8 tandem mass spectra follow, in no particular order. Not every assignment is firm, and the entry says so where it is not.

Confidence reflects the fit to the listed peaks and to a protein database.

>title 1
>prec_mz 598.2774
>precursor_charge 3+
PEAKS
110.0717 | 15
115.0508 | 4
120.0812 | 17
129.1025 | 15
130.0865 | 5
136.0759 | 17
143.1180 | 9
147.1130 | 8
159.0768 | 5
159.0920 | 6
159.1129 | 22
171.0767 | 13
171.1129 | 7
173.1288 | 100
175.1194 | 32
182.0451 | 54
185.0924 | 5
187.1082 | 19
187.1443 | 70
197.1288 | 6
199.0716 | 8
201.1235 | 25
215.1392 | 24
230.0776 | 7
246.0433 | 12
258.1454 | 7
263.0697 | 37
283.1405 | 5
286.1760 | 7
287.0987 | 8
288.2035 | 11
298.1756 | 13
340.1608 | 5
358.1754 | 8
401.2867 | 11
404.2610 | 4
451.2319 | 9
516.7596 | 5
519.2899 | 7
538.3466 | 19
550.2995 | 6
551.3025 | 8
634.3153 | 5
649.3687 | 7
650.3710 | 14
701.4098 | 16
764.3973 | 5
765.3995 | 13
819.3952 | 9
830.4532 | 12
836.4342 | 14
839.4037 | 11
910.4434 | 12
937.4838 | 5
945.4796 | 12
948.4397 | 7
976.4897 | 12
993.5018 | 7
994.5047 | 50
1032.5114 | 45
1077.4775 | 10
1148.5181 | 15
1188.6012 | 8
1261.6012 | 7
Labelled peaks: y1+ +R = 175.1194, y2+ +I = 288.2035, y3+ +I = 401.2867, y4+ +H = 538.3466, y5+ +Y = 701.4098, y6+ +E = 830.4532, y7+ +D = 945.4796, y8+ +S = 1032.5114, y8++ = 516.7596, y10+ +GV = 1188.6012, y15++ = 839.4037, b2+ +DM[+15.9949] = 263.0697, b2-CH4SO+ = 199.0716, internal GGN[+0.9840] = 230.0776, internal GGN[+0.9840]G = 287.0987, Imm-H = 110.0717, Imm-Y = 136.0759
Putative peptide: DM[+15.9949]LGGN[+0.9840]GVSDEYHIIR [fairly confident, 90%]

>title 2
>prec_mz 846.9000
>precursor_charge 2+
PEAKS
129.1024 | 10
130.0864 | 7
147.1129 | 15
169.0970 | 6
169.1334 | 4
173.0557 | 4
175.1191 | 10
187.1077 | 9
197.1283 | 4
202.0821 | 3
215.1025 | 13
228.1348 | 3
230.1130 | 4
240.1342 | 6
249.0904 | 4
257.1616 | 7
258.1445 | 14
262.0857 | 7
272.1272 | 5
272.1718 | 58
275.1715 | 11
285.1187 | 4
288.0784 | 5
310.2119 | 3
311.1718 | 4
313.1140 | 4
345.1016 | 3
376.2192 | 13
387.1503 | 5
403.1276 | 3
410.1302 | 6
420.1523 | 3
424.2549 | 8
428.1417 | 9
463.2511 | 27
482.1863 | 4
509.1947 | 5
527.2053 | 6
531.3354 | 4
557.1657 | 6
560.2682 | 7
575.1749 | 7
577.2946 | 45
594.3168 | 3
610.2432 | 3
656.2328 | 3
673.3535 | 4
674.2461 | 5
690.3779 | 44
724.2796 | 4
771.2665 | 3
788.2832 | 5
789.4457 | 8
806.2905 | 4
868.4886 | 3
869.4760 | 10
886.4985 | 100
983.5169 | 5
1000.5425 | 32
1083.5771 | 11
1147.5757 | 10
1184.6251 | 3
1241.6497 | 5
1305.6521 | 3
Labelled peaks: y1+ +K = 147.1129, y2+ +Q = 275.1715, y3+ +T = 376.2192, y4+ +S = 463.2511, y5+ +N = 577.2946, y6+ +L = 690.3779, y7+ +V = 789.4457, y8+ +P = 886.4985, y9+ +N = 1000.5425, y10+ +M[+15.9949] = 1147.5757, y12+ +GT = 1305.6521, b2+ +VD = 215.1025, b3+ +G = 272.1272, b4+ +D = 387.1503, y1-H2O+ = 129.1024, y1-NH3+ = 130.0864, y2-H2O+ = 257.1616, y2-NH3+ = 258.1445, y5-NH3+ = 560.2682, y6-NH3+ = 673.3535, y8-H2O+ = 868.4886, y8-NH3+ = 869.4760, y9-NH3+ = 983.5169, y10-CH4SO+ = 1083.5771, y11-CH4SO+ = 1184.6251, y12-CH4SO+ = 1241.6497, b6-H2O+ = 527.2053, b7-H2O+ = 674.2461, b8-H2O+ = 788.2832, a2+ = 187.1077, internal PV-CO = 169.1334, internal DG = 173.0557, internal PV = 197.1283, internal NS = 202.0821, internal LN = 228.1348, internal TQ = 230.1130, internal TM[+15.9949] = 249.0904, internal M[+15.9949]N = 262.0857, internal PVL = 310.2119, internal NPV = 311.1718, internal DGDG = 345.1016, internal GTM[+15.9949]N = 420.1523, internal NPVL = 424.2549
Putative peptide: VDGDGTM[+15.9949]NPVLNSTQK with an M+1 precursor [confident, 99%]

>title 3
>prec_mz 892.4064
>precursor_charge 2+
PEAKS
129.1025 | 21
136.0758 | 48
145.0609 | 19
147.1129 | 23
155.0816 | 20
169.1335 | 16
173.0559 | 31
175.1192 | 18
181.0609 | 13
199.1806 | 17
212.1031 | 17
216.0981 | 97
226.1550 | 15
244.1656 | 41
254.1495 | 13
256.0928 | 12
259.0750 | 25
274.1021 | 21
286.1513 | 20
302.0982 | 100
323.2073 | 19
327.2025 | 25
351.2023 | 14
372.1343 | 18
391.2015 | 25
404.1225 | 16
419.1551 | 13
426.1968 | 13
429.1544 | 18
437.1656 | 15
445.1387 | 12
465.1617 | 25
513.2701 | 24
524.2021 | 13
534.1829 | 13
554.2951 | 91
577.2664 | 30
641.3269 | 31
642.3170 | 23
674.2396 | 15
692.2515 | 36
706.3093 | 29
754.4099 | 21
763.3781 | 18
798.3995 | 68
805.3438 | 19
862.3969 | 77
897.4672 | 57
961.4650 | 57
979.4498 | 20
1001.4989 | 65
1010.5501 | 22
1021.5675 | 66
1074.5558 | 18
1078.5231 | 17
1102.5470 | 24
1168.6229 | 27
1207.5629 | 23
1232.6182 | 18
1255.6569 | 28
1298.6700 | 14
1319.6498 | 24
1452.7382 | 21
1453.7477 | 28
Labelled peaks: y1+ +K = 147.1129, y2+ +P = 244.1656, y3+ +M[+15.9949] = 391.2015, y5+ +GE = 577.2664, y6+ +E = 706.3093, y8+ +GV = 862.3969, y9+ +V = 961.4650, y10+ +I = 1074.5558, y12+ +GT = 1232.6182, y13+ +S = 1319.6498, b2+ +N[+0.9840]G = 173.0559, b3+ +E = 302.0982, b4+ +Y = 465.1617, y1-H2O+ = 129.1025, y2-H2O+ = 226.1550, y3-CH4SO+ = 327.2025, y5-CH4SO+ = 513.2701, y8-CH4SO+ = 798.3995, y9-CH4SO+ = 897.4672, y10-CH4SO+ = 1010.5501, y12-CH4SO+ = 1168.6229, y13-CH4SO+ = 1255.6569, b5-H2O+ = 534.1829, b7-H2O+ = 692.2515, b8-H2O+ = 805.3438, a2+ = 145.0609, a3+ = 274.1021, a4+ = 437.1656, Imm-Y = 136.0758
Putative peptide: N[+0.9840]GEYSGTIVGVEGEM[+15.9949]PK [confident, 99%]

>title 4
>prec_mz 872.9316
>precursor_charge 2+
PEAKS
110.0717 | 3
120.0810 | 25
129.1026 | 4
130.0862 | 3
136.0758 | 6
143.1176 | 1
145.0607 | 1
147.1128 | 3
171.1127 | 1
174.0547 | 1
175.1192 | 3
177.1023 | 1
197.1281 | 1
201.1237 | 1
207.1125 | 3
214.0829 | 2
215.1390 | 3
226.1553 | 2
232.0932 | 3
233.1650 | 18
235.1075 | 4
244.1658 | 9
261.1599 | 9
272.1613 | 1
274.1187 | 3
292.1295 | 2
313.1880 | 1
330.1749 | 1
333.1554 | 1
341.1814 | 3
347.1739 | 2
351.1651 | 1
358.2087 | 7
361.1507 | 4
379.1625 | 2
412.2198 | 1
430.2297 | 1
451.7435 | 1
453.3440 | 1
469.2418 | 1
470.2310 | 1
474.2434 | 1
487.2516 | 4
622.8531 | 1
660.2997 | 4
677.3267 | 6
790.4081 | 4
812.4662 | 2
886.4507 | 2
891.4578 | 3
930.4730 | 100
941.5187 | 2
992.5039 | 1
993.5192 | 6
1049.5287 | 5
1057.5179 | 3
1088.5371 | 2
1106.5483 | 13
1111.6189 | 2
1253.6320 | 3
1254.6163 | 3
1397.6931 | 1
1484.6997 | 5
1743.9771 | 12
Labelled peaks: y1+ +K = 147.1128, y2+ +P = 244.1658, y3+ +N = 358.2087, y4+ +E = 487.2516, y5+ +W[+3.9949] = 677.3267, y6+ +L = 790.4081, y7+ +T = 891.4578, y8+ +T = 992.5039, y9+ +G = 1049.5287, y10+ +G = 1106.5483, y14+ = 1484.6997, b2+ +IF = 261.1599, y1-H2O+ = 129.1026, y1-NH3+ = 130.0862, y2-H2O+ = 226.1553, y3-NH3+ = 341.1814, y4-H2O+ = 469.2418, y5-NH3+ = 660.2997, y10-H2O+ = 1088.5371, a2+ = 233.1650, internal SG = 145.0607, internal TL-H2O = 197.1281, internal FS-CO = 207.1125, internal SGS-H2O = 214.0829, internal TL = 215.1390, internal SGS = 232.0932, internal FS = 235.1075, internal FSG-H2O = 274.1187, internal FSG = 292.1295, internal FSGS = 379.1625, Imm-F = 120.0810
Putative peptide: IFSGSFGGTTLW[+3.9949]ENPK [fairly confident, 90%]

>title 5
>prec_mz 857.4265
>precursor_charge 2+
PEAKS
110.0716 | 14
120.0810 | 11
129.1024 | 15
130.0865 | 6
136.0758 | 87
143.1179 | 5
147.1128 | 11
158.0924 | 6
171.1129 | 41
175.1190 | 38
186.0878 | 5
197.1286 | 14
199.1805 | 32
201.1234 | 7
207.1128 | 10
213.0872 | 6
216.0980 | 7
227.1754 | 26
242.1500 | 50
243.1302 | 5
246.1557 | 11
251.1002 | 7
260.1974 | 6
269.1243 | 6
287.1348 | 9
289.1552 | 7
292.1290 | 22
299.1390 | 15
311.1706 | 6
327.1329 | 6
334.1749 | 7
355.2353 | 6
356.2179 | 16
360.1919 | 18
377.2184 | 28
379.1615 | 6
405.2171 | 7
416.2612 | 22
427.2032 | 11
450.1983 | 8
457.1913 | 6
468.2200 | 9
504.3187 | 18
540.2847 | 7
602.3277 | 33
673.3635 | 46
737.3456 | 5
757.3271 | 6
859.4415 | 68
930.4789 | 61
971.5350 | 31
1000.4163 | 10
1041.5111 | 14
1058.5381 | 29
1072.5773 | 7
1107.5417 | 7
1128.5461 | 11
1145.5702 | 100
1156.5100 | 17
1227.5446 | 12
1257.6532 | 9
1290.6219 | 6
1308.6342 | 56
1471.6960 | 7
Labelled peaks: y1+ +R = 175.1190, y2+ +A = 246.1557, y4+ +AV = 416.2612, y6+ +GE = 602.3277, y7+ +A = 673.3635, y8+ +W = 859.4415, y9+ +A = 930.4789, y10+ +Q = 1058.5381, y11+ +S = 1145.5702, y12+ +Y = 1308.6342, y13+ +Y = 1471.6960, b2+ +LG = 171.1129, b3+ +A = 242.1500, b4+ +Y = 405.2171, y1-NH3+ = 158.0924, y10-NH3+ = 1041.5111, y11-NH3+ = 1128.5461, y12-H2O+ = 1290.6219, a2+ = 143.1179, a4+ = 377.2184, internal SQ = 216.0980, internal YS = 251.1002, internal SQA-H2O = 269.1243, internal SQA = 287.1348, internal GAY = 292.1290, internal YY-CO = 299.1390, internal YY = 327.1329, internal YSQ = 379.1615, internal YSQA = 450.1983, Imm-Y = 136.0758
Putative peptide: LGAYYSQAWAGEAVAR with an M+1 precursor [confident, 99%]

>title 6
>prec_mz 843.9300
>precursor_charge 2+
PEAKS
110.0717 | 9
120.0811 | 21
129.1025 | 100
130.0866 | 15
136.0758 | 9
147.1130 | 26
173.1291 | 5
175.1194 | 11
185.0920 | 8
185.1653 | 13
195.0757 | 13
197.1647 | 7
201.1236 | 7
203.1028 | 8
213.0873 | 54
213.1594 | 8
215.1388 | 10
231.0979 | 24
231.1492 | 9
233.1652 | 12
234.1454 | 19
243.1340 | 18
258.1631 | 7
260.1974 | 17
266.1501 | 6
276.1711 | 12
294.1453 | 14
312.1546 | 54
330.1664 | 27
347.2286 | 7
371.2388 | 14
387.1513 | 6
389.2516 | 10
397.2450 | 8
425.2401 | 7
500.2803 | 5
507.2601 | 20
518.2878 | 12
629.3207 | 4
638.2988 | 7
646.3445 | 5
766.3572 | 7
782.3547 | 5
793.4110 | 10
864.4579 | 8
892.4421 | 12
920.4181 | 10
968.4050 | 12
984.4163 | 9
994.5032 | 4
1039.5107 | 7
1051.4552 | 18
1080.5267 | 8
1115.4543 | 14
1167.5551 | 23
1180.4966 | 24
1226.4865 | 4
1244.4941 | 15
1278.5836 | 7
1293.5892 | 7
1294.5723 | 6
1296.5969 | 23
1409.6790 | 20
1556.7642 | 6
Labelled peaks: y1+ +K = 147.1130, y2+ +L = 260.1974, y5+ +QEE = 646.3445, y6+ +F = 793.4110, y7+ +A = 864.4579, y9+ +SE = 1080.5267, y12+ +IES = 1409.6790, y13+ +F = 1556.7642, b2+ +KF = 276.1711, b3+ +I = 389.2516, b4+ +E = 518.2878, b8+ = 892.4421, b9+ +F = 1039.5107, b10+ +Q = 1167.5551, b11+ +E = 1296.5969, y1-H2O+ = 129.1025, y1-NH3+ = 130.0866, y5-NH3+ = 629.3207, b2-H2O+ = 258.1631, b3-H2O+ = 371.2388, b4-H2O+ = 500.2803, b11-H2O+ = 1278.5836, internal IES-H2O = 312.1546, internal IES = 330.1664, internal QEE = 387.1513, Imm-F = 120.0811
Putative peptide: KFIESSEAFQEELK with an M+2 precursor [confident, 99%]

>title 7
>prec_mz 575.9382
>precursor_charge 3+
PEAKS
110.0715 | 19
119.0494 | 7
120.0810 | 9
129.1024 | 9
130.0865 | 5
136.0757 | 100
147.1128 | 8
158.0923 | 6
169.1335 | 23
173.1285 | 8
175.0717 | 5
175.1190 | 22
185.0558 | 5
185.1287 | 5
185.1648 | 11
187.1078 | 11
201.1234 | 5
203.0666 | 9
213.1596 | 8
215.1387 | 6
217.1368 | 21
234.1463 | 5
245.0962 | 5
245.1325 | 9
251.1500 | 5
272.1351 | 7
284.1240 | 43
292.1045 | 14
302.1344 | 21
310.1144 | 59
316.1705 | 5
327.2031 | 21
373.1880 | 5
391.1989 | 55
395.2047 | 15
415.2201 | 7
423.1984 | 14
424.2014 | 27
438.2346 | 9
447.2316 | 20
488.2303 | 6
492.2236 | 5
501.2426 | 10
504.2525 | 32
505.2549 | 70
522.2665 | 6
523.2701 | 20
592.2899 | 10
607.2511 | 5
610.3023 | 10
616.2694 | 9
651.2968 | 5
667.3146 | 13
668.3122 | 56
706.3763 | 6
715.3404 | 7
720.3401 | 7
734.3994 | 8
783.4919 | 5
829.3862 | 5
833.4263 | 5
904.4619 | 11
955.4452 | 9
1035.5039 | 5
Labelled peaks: y1+ +R = 175.1190, y3+ +YY = 501.2426, y4+ +D = 616.2694, y5+ +V = 715.3404, b7++ = 424.2014, y1-NH3+ = 158.0923, b7-H2O+ = 829.3862, Imm-Y = 136.0757
Putative peptide: MRDETITYVDYYR with an M+1 precursor [leaning, 80%]

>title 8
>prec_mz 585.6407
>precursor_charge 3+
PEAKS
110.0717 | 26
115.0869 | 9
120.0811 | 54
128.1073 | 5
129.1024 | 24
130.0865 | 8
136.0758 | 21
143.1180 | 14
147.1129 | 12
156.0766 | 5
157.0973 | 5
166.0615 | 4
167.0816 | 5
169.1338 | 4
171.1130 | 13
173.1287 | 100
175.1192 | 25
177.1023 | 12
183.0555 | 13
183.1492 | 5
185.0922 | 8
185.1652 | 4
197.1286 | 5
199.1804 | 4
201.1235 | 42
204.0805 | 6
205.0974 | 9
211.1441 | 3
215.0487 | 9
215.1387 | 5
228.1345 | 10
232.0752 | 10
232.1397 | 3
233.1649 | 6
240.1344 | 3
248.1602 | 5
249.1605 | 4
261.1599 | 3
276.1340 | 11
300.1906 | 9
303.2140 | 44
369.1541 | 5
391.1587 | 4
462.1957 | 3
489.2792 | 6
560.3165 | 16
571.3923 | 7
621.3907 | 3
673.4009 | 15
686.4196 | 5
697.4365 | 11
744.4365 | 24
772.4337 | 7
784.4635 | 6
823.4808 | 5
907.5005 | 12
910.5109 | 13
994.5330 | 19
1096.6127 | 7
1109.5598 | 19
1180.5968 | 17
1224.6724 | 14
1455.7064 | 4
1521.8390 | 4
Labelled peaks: y1+ +R = 175.1192, y2+ +G = 232.1397, y5+ +LLL = 571.3923, y6+ +D = 686.4196, y7+ +H = 823.4808, y8+ +S = 910.5109, y10+ +SV = 1096.6127, y12+ +GA = 1224.6724, y15+ +PSL = 1521.8390, b2+ +AC[+57.0215] = 232.0752, a2+ = 204.0805, Imm-H = 110.0717
Putative peptide: AC[+57.0215]PSLGASVSHDLLLGR with an M+2 precursor [fairly confident, 95%]

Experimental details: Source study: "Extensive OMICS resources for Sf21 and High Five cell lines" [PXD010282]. The study covers Spodoptera frugiperda and Trichoplusia ni. The proteins underwent trypsin digestion. Charge deconvolution was applied to those fragments whose charge was readable.